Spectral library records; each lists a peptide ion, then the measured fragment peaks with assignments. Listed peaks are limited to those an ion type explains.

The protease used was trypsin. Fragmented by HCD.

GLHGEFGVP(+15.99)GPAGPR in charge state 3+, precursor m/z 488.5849
102.0554: 333 [imm(E)]
110.0716: 439 [imm(H)]
120.0809: 427 [imm(F)]
143.1178: 265 [a2]
158.0920: 128 [y1-NH3]
171.1127: 91 [b2]
175.1190: 611 [y1]
249.1451: 765 [y5(2+)]
290.1612: 168 [b3-H2O]
308.1713: 176 [b3]
324.1297: 97 [internal-HGE]
329.1934: 265 [y3]
334.1794: 714 [y7(2+)]
339.1687: 88 [internal-P(+15.99)GPA]
400.2294: 371 [y4]
494.2360: 115 [b5]
497.2838: 473 [y5]
554.3036: 629 [y6]
650.3268: 90 [y7-NH3]
667.3521: 1000 [y7]
670.3269: 132 [a7]
680.3096: 87 [b7-H2O]
698.3235: 405 [b7]
769.3985: 109 [a8]
797.3939: 88 [b8]
Probability: 0.90

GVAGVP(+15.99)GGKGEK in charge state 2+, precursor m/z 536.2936
84.0451: 42 [imm(E-H2O)]
84.0814: 82 [imm(K-NH3)]
101.0716: 48 [internal-AG-CO]
129.0659: 64 [internal-AG]
129.1024: 811 [a2]
147.1130: 90 [y1]
157.0971: 427 [b2]
186.1237: 74 [internal-GK]
200.1399: 49 [a3]
228.1341: 145 [b3]
257.1609: 104 [a4]
285.1558: 348 [b4]
333.1765: 57 [y3]
344.6853: 307 [y7(2+)]
356.1922: 196 [internal-P(+15.99)GGK]
356.2303: 178 [a5]
384.2252: 35 [b5]
413.2126: 45 [internal-P(+15.99)GGKG]
518.2932: 32 [y5]
542.2567: 133 [internal-P(+15.99)GGKGE]
575.3131: 69 [y6]
670.3516: 72 [y7-H2O]
688.3615: 1000 [y7]
844.4479: 105 [y9]
915.4862: 115 [y10]
Probability: 0.90

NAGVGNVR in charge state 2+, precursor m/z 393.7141
72.0816: 1000 [imm(V)]
87.0560: 297 [a1]
112.0874: 134 [imm(R-NH3)]
158.0925: 814 [a2]
169.0609: 94 [b2-NH3]
175.1191: 541 [y1]
186.0875: 513 [b2]
243.1092: 127 [b3]
274.1873: 122 [y2]
445.2516: 498 [y4]
544.3226: 151 [y5]
601.3412: 537 [y6]
672.3746: 83 [y7]
Probability: 0.99